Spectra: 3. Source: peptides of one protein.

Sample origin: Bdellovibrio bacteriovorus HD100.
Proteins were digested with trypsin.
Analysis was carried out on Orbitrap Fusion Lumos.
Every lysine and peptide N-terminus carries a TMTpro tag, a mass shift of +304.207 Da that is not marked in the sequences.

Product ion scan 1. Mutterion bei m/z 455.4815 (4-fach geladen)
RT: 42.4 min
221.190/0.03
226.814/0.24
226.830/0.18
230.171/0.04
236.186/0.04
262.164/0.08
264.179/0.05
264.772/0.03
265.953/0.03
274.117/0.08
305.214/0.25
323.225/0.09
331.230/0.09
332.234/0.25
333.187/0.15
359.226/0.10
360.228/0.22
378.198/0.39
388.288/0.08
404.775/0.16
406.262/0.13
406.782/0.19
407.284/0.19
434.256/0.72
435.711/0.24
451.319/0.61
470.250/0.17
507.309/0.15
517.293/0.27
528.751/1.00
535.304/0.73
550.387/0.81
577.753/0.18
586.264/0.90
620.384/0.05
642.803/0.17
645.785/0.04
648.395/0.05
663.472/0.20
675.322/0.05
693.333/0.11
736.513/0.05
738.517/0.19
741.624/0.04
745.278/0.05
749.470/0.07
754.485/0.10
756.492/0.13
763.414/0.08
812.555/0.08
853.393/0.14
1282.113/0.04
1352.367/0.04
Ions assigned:
333.187  y3
470.250  y4
378.198  y6^2+
435.711  y7^2+
528.751  y8^2+
586.264  y9^2+
642.803  y10^2+
693.333  y11^2+
434.256  b1
535.304  b2
763.414  b4
853.393  y7-NH3
577.753  y9-NH3^2+
517.293  b2-H2O
406.262  a1
507.309  a2
305.214  cleaved tag
Interpretation: ETLDWDREHGTR, near certain

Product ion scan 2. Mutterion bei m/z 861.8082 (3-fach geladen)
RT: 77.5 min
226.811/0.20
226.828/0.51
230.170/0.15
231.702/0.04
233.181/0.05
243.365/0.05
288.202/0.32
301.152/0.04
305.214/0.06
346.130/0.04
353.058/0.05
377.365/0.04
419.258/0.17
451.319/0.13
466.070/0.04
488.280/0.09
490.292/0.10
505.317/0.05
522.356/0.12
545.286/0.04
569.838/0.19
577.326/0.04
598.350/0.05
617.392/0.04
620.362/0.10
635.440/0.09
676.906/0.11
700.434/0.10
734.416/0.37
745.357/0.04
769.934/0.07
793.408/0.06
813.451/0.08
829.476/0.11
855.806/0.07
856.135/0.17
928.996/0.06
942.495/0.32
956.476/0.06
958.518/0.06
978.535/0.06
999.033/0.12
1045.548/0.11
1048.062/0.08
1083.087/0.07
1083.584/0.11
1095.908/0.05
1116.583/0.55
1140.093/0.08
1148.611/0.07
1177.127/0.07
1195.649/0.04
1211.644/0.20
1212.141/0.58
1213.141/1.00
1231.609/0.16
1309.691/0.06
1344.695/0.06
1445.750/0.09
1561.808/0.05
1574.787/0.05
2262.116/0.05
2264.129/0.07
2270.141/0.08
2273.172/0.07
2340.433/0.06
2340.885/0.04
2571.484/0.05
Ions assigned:
288.202  y2
488.280  y4
700.434  y6
829.476  y7
958.518  y8
1045.548  y9
1116.583  y10
1231.609  y11
1344.695  y12
1445.750  y13
1574.787  y14
1083.087  y17^2+
419.258  b1
490.292  b2
577.326  b3
505.317  b4^2+
569.838  b5^2+
620.362  b6^2+
676.906  b7^2+
734.416  b8^2+
769.934  b9^2+
813.451  b10^2+
942.495  b12^2+
999.033  b13^2+
1148.611  b16^2+
1140.093  b16-NH3^2+
855.806  precursor-H2O^3+
856.135  precursor-NH3^3+
305.214  cleaved tag
1083.584  y17^2+ isotope
Interpretation: NASKETIDASEELVAEIR, near certain

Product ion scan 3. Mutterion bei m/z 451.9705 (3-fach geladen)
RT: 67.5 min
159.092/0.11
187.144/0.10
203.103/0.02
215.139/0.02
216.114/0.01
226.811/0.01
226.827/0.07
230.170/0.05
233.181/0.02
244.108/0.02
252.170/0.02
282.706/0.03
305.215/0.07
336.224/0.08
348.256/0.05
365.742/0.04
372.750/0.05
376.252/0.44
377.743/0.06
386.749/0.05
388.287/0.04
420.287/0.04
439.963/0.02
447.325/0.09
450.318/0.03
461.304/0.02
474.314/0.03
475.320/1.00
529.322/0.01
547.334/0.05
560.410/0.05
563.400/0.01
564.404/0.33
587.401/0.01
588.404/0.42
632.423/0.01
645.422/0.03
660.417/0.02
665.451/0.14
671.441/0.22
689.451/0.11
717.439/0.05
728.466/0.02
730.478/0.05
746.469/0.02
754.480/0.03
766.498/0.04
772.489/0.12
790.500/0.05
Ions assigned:
564.404  y2
282.706  y2^2+
665.451  y3
766.498  y4
376.252  b1
475.320  b2
588.404  b3
689.451  b4
790.500  b5
671.441  b4-H2O
772.489  b5-H2O
348.256  a1
447.325  a2
560.410  a3
187.144  LT-CO internal
203.103  TT internal
215.139  LT internal
305.215  cleaved tag
Interpretation: AVLTTLK, very likely

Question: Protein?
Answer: Type 2 DNA topoisomerase 6 subunit B (top6B, Q6MJB6).

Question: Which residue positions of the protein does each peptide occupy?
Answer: AVLTTLK (28-34), ETLDWDREHGTR (161-172), NASKETIDASEELVAEIR (433-450).

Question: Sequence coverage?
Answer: The covered part amounts to 37 of 589 residues (6%).